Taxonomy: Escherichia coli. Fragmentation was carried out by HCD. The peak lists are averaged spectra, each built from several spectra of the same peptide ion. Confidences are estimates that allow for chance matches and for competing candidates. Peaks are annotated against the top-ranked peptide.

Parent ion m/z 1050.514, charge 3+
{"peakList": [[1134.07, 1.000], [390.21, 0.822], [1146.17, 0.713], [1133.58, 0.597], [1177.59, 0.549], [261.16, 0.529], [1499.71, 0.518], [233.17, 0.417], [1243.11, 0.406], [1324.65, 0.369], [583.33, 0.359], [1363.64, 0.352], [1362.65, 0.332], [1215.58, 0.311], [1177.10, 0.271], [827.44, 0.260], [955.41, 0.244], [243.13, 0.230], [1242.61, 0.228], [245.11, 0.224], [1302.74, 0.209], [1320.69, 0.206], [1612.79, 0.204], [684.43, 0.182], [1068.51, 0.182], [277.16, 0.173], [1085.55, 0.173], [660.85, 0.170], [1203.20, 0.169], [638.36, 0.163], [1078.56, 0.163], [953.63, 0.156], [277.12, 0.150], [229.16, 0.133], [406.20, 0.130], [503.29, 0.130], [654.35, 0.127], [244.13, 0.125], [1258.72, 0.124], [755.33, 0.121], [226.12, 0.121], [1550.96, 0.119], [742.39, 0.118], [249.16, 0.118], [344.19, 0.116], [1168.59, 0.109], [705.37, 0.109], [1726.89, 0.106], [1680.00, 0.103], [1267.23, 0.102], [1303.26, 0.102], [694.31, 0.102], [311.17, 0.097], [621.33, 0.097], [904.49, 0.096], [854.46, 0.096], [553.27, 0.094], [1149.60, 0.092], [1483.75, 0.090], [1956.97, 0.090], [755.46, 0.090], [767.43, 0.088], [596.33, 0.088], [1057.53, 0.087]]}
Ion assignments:
mz,ion
233.17,a2
261.16,b2
311.17,int PGGV
344.19,int TEL
390.21,b3
406.20,int ELY
503.29,b4
553.27,int FELY
755.33,y6
955.41,y8
1068.51,y9
1168.59,y21-NH3(2+)
1215.58,y10
1242.61,y22(2+)
1243.11,y22(2+) M+1
1362.65,y11
1363.64,y11 M+1
1499.71,y12
1612.79,y13
Possible peptides:
1) LFELYMSPGGVTELIHFFIAEYSDSQR, probability 0.99
Mods: none | Theoretical neutral mass: 3148.5216 Da | Bonds covered: 11 of 26